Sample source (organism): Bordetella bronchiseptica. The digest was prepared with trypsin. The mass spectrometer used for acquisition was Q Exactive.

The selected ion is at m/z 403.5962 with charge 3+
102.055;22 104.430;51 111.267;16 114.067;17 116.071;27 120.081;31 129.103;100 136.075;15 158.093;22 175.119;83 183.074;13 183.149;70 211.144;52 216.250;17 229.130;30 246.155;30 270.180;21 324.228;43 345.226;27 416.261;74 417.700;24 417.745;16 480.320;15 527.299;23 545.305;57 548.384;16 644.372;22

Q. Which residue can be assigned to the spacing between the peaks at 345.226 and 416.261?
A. Peak-to-peak difference 71.035; matches alanine (A), residue mass 71.037.

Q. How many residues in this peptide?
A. It has 11 residues.

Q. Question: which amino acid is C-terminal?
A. Residue: arginine (R).

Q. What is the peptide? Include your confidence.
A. LKPILVEAVAR
Confidence in the match: 98%
Also possible: -

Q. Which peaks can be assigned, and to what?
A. y1 = 175.12 | y2 = 246.16 | y3 = 345.23 | y4 = 416.26 | y5 = 545.31 | y6 = 644.37 | y1-NH3 = 158.09 | y2-NH3 = 229.13 | b5-NH3 = 548.38 | b6-NH3^2 = 324.23 | int PI-CO = 183.15 | int PI = 211.14 | immonium E = 102.06

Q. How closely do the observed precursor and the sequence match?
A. +1.3 ppm, based on a calculated m/z of 403.5957.

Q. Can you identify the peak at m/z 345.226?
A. The peak at m/z 345.226 is the ion y3, which here means the last 3 residues (VAR), charge 1+.

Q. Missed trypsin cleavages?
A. Missed sites: 0.